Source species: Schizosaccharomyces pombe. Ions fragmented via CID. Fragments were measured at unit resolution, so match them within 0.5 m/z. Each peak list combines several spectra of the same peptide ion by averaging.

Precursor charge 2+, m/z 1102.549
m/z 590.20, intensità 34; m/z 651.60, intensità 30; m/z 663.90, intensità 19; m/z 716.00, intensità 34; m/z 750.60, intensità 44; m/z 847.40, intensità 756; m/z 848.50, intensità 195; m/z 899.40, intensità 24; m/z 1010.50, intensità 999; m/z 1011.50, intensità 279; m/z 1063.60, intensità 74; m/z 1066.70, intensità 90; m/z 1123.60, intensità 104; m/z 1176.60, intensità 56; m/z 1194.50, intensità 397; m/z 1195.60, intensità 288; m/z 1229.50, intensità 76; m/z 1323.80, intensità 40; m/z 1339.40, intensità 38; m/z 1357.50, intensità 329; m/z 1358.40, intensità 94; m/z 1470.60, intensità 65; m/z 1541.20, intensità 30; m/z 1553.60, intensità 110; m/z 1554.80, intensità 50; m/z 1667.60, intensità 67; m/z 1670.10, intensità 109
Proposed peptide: EEIYQAFEAIYPVLSEFR
Confidence: 99%
Not ruled out: none in contention
Modified residues: none | Chemical formula: C104H150N22O31 | Theoretical neutral mass: 2203.0837 Da | Intensity explained: 76% | Bond coverage: 7 of 17 | Protein match: TATA-box-binding protein (tbp1, P17871) | Taxon: Schizosaccharomyces pombe | Residues whose order the peaks leave open: E1-Y4, Q5-A6, E8-A9, I10-Y11, L14-R18
Marked peaks: 750.60 [y6]; 847.40 [y7]; 848.50 [y7 13C]; 1010.50 [y8 or b8]; 1063.60 [b9-H2O]; 1123.60 [y9]; 1194.50 [y10 or b10]; 1323.80 [y11]; 1339.40 [b11-H2O]; 1357.50 [b11]; 1358.40 [b11 13C]; 1470.60 [y12]; 1553.60 [b13]; 1670.10 [y14]